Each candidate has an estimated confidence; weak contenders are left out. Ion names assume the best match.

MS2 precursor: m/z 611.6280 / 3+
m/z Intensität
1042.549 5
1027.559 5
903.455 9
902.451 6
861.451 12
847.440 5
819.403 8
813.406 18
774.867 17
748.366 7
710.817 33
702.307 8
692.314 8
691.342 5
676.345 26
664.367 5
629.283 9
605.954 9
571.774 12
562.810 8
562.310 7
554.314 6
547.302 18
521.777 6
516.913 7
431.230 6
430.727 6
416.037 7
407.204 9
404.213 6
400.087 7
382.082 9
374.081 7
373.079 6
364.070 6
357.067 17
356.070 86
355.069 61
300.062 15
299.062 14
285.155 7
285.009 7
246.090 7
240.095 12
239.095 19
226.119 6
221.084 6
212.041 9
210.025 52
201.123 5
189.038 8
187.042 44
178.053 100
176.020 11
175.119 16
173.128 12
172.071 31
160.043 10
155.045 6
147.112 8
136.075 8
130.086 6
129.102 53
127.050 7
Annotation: 175.119 = y1 +R; 547.302 = y4 +QLM; 676.345 = y5 +E; 813.406 = y6 +H; 407.204 = y6²⁺; 571.774 = y9²⁺ +SNQ; 629.283 = y10²⁺ +D; 710.817 = y11²⁺ +Y; 774.867 = y12²⁺ +K; 516.913 = y12³⁺; 172.071 = b2 +GN; 285.155 = b3 +L; 691.342 = b6 +KYD; 702.307 = y11-NH3²⁺; 155.045 = b2-NH3; 605.954 = parent-NH3³⁺; 136.075 = imm Y
Leading candidate: GNLKYDSNQHEQLMR
Probability: 99%
PTMs: none
Elemental formula: C76H121N25O26S
Precursor error: -0.7 ppm
Explained intensity: 25%
Neutral mass: 1831.862 Da
Termini: one end was not made by the enzyme

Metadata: Organism of origin: Arabidopsis thaliana. The protease here was trypsin.